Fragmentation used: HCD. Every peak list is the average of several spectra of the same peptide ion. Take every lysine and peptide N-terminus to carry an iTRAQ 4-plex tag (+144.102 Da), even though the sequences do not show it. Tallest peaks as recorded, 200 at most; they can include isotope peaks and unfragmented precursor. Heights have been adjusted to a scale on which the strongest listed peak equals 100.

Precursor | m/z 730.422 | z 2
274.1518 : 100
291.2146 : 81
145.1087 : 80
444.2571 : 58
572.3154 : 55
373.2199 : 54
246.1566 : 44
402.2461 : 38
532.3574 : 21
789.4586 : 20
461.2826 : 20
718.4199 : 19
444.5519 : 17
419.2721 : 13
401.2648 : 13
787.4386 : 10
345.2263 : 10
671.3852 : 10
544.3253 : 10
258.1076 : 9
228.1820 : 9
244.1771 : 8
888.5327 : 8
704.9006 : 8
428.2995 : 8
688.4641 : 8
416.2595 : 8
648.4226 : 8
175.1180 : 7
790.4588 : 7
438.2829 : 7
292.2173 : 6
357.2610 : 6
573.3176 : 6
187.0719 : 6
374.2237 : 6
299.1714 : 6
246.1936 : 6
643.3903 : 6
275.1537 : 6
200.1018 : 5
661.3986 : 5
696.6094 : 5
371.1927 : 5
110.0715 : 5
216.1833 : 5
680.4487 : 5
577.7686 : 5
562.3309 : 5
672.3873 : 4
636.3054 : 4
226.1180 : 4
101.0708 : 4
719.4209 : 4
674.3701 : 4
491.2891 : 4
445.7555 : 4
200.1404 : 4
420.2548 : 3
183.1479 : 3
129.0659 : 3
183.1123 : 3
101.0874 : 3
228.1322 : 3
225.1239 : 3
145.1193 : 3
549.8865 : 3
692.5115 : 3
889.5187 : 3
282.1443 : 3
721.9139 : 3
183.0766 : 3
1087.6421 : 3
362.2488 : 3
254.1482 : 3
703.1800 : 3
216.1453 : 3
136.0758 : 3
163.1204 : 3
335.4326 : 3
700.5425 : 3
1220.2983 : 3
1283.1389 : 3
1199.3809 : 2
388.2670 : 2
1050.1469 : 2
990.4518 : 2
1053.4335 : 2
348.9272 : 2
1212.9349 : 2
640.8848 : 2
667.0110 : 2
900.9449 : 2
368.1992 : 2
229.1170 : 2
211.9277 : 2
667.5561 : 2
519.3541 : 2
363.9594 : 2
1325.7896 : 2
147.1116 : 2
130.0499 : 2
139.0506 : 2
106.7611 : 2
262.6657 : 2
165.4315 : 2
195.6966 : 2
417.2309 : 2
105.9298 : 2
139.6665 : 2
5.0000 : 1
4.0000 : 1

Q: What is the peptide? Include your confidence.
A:
- EVAQVAGELQK 0.99

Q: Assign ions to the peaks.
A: 274.15: b1; 291.21: y1; 145.11: cleaved tag; 444.26: b3; 572.32: b4; 373.22: b2; 246.16: a1; 402.25: y2-NH3; 532.36: y3; 789.46: y6; 718.42: y5; 419.27: y2; 401.26: y2-H2O; 345.23: a2; 671.39: b5; 544.33: a4; 258.11: internal AGE; 888.53: y7; 416.26: a3; 790.46: y6 13C; 292.22: y1 13C; 573.32: b4 13C; 187.07: internal GE; 374.22: b2 13C; 299.17: internal VAQ; 643.39: y4-H2O; 275.15: b1 13C; 200.10: internal AQ; 661.40: y4; 371.19: internal ELQ; 672.39: b5 13C; 101.07: Imm-Q; 719.42: y5 13C; 200.14: internal QV-CO; 129.07: internal AG; 228.13: internal QV; 721.91: prec-NH3^2+

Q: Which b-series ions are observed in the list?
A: b1, b2, b3, b4 and b5.

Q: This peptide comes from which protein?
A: Probable plastid-lipid-associated protein 8, chloroplastic (PAP8, Q941D3), residues 92 to 102.

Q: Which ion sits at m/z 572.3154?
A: m/z 572.3154 is labelled b4, which refers to the first 4 residues (EVAQ), charge 1+.